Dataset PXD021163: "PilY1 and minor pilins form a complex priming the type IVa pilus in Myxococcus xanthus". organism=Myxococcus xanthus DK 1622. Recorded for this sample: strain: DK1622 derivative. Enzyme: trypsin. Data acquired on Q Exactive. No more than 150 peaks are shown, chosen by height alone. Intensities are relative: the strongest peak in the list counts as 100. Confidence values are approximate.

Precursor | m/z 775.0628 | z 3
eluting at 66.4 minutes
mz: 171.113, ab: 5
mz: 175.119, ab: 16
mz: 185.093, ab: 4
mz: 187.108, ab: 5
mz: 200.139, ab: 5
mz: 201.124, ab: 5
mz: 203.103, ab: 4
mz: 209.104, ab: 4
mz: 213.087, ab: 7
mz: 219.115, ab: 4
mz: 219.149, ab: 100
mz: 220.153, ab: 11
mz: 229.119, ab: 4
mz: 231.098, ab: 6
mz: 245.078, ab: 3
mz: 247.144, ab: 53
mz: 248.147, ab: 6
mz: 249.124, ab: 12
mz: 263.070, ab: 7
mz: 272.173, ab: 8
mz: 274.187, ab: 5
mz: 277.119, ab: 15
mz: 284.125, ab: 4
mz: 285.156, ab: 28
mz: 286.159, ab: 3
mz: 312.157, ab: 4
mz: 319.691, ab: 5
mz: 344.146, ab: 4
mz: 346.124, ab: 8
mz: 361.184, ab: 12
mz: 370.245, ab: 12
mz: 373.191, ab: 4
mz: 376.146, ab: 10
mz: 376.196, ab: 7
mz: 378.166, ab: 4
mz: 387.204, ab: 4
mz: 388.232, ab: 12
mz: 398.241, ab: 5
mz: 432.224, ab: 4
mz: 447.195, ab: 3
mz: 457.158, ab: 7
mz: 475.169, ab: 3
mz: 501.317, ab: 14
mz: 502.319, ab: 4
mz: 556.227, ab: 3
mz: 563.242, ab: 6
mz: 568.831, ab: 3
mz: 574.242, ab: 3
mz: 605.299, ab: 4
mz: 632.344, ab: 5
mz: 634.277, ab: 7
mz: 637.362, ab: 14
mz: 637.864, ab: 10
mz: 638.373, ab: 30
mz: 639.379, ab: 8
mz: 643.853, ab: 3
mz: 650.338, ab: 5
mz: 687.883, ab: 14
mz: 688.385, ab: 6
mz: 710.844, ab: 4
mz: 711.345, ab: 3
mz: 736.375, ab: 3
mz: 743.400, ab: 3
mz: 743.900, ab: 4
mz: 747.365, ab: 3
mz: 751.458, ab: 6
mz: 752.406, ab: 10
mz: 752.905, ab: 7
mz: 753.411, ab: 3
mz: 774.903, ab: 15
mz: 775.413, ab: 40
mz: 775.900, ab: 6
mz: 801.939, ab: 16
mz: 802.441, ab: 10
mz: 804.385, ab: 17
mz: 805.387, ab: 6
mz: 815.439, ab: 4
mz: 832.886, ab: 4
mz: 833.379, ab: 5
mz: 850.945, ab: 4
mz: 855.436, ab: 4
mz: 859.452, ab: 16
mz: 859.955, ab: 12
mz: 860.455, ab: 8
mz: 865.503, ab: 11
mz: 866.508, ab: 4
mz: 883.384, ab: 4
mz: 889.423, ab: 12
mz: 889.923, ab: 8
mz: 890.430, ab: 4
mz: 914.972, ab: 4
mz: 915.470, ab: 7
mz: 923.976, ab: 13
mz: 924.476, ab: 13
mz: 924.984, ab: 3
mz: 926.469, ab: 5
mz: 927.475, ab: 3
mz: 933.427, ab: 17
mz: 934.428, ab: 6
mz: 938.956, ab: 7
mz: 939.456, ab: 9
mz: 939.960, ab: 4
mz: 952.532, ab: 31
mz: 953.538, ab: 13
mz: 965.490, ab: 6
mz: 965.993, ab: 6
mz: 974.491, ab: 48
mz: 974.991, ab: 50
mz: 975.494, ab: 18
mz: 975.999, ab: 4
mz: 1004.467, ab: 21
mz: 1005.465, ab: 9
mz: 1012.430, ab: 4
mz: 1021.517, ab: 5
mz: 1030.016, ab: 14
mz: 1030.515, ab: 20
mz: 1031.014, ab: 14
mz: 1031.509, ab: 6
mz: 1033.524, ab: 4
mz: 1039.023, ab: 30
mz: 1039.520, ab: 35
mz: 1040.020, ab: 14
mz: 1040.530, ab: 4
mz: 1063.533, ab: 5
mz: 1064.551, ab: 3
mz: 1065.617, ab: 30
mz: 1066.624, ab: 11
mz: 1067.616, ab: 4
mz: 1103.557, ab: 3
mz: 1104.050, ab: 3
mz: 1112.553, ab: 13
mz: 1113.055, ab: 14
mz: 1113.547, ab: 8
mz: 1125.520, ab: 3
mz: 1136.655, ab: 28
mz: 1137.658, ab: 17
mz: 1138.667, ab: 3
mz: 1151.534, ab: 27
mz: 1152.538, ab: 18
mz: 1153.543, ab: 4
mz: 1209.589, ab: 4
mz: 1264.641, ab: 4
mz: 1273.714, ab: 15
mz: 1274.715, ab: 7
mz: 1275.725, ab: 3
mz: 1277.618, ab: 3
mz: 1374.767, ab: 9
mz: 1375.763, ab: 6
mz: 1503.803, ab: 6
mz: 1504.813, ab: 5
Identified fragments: y1+ 175.119, y2+ 274.187, y3+ 388.232, y4+ 501.317, y5+ 638.373, y5++ 319.691, y6+ 751.458, y7+ 865.503, y8+ 952.532, y9+ 1065.617, y10+ 1136.655, y10++ 568.831, y11+ 1273.714, y11++ 637.362, y12+ 1374.767, y12++ 687.883, y13+ 1503.803, y13++ 752.406, y14++ 801.939, y15++ 859.452, y16++ 923.976, y17++ 974.491, y18++ 1039.023, y19++ 1112.553, b2+ 247.144, y13-H2O++ 743.400, y15-NH3++ 850.945, y16-H2O++ 914.972, y16-NH3++ 915.470, y17-H2O++ 965.490, y18-H2O++ 1030.016, y19-H2O++ 1103.557, a2+ 219.149, int(LS) 201.124, int(ET-CO) 203.103, int(HA) 209.104, int(ET-H2O) 213.087, int(VE) 229.119, int(ET) 231.098, int(ED) 245.078, int(FE-CO) 249.124, int(FE) 277.119, int(EDV) 344.146, int(TED) 346.124, int(FET) 378.166, int(ETED) 475.169, a2+ isotope 220.153, b2+ isotope 248.147, y4+ isotope 502.319, y11++ isotope 637.864, y5+ isotope 639.379, y12++ isotope 688.385, y13-H2O++ isotope 743.900, y13++ isotope 752.905, y13++ 2nd isotope 753.411, y14++ isotope 802.441, y15++ isotope 859.955, y15++ 2nd isotope 860.455, y7+ isotope 866.508, y16++ isotope 924.476, y16++ 2nd isotope 924.984, y8+ isotope 953.538, y17-H2O++ isotope 965.993, y17++ isotope 974.991, y17++ 2nd isotope 975.494, y17++ 3rd isotope 975.999, y18-H2O++ isotope 1030.515, y18-H2O++ 2nd isotope 1031.014, y18-H2O++ 3rd isotope 1031.509, y18++ isotope 1039.520, y18++ 2nd isotope 1040.020, y18++ 3rd isotope 1040.530, y9+ isotope 1066.624, y19-H2O++ isotope 1104.050, y19++ isotope 1113.055, y19++ 2nd isotope 1113.547, y10+ isotope 1137.658, y10+ 2nd isotope 1138.667, y11+ isotope 1274.715, y11+ 2nd isotope 1275.725, y12+ isotope 1375.763, y13+ isotope 1504.813
Best hit: VFETEDVETHALSNIHLNVR (0.99)
PTMs: none | Calculated monoisotopic mass: 2322.1604 Da | Error: +2.6 ppm | Explained intensity: 68% | Cleavages seen: 19 of 19 | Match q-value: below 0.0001 | Taxon: Myxococcus xanthus | Order taken from the database: none